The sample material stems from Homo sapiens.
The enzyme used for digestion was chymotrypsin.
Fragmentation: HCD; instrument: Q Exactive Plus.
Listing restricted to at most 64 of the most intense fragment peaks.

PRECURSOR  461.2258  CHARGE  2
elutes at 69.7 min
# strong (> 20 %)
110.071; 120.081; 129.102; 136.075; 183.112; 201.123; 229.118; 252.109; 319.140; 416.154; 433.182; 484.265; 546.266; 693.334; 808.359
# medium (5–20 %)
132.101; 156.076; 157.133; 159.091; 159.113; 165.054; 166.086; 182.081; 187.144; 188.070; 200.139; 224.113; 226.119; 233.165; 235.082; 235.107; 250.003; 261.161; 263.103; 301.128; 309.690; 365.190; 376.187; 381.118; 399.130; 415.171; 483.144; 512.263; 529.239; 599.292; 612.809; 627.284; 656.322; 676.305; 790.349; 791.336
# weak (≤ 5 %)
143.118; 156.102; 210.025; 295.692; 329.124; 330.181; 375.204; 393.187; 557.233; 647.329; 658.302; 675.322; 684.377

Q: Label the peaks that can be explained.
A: y1 = 182.081; y2 = 319.140; y3 = 433.182; y4 = 546.266; y5 = 693.334; y6 = 808.359; b2 = 229.118; b3 = 376.187; y2-H2O = 301.128; y3-H2O = 415.171; y3-NH3 = 416.154; y4-NH3 = 529.239; y5-NH3 = 676.305; y6-H2O = 790.349; y6-NH3 = 791.336; a2 = 201.123; internal NH-CO = 224.113; internal FI-CO = 233.165; internal DF-CO = 235.107; internal NH = 252.109; internal FI = 261.161; internal DF = 263.103; internal INH = 365.190; internal FIN = 375.204; internal FINH = 512.263; immonium H = 110.071; immonium F = 120.081; immonium Y = 136.075

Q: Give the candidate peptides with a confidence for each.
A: LDFINHY
Confidence: 0.99

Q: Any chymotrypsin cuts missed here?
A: 2 skipped, after L1 and F3.

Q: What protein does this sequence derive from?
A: Cytoplasmic dynein 1 heavy chain 1 (DYNC1H1, Q14204), residues 3177 to 3183.

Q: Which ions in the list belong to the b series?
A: b2 and b3.